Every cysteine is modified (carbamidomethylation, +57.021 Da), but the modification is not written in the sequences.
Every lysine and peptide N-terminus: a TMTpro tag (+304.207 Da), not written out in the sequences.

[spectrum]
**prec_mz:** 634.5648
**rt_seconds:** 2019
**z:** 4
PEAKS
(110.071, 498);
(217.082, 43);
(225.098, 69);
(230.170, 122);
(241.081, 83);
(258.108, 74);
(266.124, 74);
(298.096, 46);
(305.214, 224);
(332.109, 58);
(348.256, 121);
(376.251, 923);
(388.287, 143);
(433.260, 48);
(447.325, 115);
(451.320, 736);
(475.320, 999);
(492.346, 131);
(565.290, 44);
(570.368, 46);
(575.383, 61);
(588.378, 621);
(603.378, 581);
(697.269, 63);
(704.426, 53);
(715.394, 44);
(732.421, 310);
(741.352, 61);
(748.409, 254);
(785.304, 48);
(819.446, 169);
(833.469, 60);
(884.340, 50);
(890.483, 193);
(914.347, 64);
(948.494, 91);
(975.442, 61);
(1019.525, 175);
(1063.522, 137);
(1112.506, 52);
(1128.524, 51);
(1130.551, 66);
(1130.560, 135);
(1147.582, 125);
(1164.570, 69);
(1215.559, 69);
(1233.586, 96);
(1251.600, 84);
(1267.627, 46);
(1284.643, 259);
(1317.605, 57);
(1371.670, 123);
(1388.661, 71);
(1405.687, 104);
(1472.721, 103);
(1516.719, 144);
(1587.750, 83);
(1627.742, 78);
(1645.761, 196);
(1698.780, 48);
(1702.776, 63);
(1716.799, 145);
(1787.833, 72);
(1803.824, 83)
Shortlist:
  AVQETDDTSHQEAACHK	near certain, 99%
Modified residues: only the fixed ones | Theoretical neutral mass: 2534.2317 Da | Precursor mass error: -0.6 ppm | Backbone bonds with an ion: 16 of 16 | Protein's organism: Bos taurus | Precursor neutral mass: 2534.230 Da | Stretches of unproven order: none
Annotation: {"y1 +K": 451.320, "y2 +H": 588.378, "y3 +C": 748.409, "y4 +A": 819.446, "y5 +A": 890.483, "y6 +E": 1019.525, "y7 +Q": 1147.582, "y8 +H": 1284.643, "y9 +S": 1371.670, "y10 +T": 1472.721, "y11 +D": 1587.750, "y12 +D": 1702.776, "y13 +T": 1803.824, "b1 +A": 376.251, "b2 +V": 475.320, "b3 +Q": 603.378, "b4 +E": 732.421, "b5 +T": 833.469, "b6 +D": 948.494, "b7 +D": 1063.522, "b8 +T": 1164.570, "b9 +S": 1251.600, "b10 +H": 1388.661, "b11 +Q": 1516.719, "b12 +E": 1645.761, "b13 +A": 1716.799, "b14 +A": 1787.833, "y2-H2O": 570.368, "y7-NH3": 1130.560, "y7-H2O++": 565.290, "y8-NH3": 1267.627, "b4-NH3": 715.394, "b9-H2O": 1233.586, "b12-H2O": 1627.742, "b13-H2O": 1698.780, "a1": 348.256, "a2": 447.325, "a3": 575.383, "a4": 704.426, "TD internal": 217.082, "SH internal": 225.098, "QE internal": 258.108, "HQ internal": 266.124, "CH internal": 298.096, "TDD internal": 332.109, "immonium H": 110.071, "whole tag": 305.214}

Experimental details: Organism of origin: Mus musculus. Recorded for this sample: material: chondrocytes; extract: total protein (unenriched); fraction: 02. Enzymatic digestion was performed using trypsin. Instrument | Orbitrap Fusion Lumos.